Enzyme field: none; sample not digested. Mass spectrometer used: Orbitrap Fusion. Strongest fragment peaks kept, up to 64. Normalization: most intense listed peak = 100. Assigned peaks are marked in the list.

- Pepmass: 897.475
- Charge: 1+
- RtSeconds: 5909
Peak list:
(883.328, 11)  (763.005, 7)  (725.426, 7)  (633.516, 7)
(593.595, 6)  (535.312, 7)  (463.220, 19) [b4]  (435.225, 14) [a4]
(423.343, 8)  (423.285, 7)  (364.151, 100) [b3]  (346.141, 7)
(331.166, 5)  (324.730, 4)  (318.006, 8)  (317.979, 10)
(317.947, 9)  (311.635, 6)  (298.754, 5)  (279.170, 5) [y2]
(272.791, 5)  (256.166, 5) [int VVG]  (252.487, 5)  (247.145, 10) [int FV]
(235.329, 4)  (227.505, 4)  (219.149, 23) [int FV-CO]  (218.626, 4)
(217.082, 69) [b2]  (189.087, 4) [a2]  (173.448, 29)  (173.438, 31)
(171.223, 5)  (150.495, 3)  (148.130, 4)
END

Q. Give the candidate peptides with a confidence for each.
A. SEFVVGFI
ID confidence: probable, 95%

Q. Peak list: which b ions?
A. b2, b3 and b4.

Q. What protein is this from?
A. Uridine 5'-monophosphate synthase (UMPS, P11172), residues 394 to 401.